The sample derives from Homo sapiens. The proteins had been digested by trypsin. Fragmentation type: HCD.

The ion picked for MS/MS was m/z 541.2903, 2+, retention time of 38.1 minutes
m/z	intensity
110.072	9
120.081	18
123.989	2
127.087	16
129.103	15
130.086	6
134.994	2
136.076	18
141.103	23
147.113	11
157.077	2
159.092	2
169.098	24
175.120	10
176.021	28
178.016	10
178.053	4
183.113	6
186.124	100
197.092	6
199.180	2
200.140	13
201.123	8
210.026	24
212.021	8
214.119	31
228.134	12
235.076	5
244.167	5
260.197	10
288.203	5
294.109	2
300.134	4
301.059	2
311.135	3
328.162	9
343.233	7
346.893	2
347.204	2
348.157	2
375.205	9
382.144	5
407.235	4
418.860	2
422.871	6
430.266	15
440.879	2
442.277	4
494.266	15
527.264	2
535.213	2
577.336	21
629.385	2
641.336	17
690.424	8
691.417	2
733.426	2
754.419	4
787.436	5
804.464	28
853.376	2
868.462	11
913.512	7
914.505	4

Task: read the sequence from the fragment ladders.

Precursor neutral mass is 1080.566 Da (m/z 541.2903, charge state 2+).

For the y series, read from the C-terminus and start from water plus a proton (19.018):
y1 147.113: +128.095 = K
y2 260.197: +113.084 = L/I
y3 407.235: +147.038 = M(+15.99)
y4 494.266: +87.031 = S
y5 641.336: +147.070 = F
y6 754.419: +113.083 = L/I
y7 868.462: +114.043 = N
The last y ion falls 213.11 short of MH+, which corresponds to a gap consistent with G + R, or N + V

For the b series, read from the N-terminus and start from a proton (1.007):
b2 214.119: +213.112 = a gap consistent with G + R, or N + V
b3 328.162: +114.043 = N

These singly charged ions give only part of the sequence: {213.112}NLFSM(+15.99)LK. Leu and Ile weigh the same, so both are written L.

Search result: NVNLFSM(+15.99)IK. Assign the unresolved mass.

NV accounts for the 213.112 gap (calc. 213.111).
Peptide mass: 1080.564 Da (calculated).

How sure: 99%
What each peak is: 147.113 (y1+ +K), 260.197 (y2+ +I), 407.235 (y3+ +M(+15.99)), 494.266 (y4+ +S), 641.336 (y5+ +F), 754.419 (y6+ +L), 868.462 (y7+ +N), 214.119 (b2+ +NV), 328.162 (b3+ +N), 129.103 (y1-H2O+), 130.086 (y1-NH3+), 343.233 (y3-CH4SO+), 430.266 (y4-CH4SO+), 577.336 (y5-CH4SO+), 690.424 (y6-CH4SO+), 804.464 (y7-CH4SO+), 197.092 (b2-NH3+), 311.135 (b3-NH3+), 186.124 (a2+), 348.157 (int. SM(+15.99)I), 375.205 (int. NLF), 382.144 (int. FSM(+15.99)), 120.081 (Imm-F)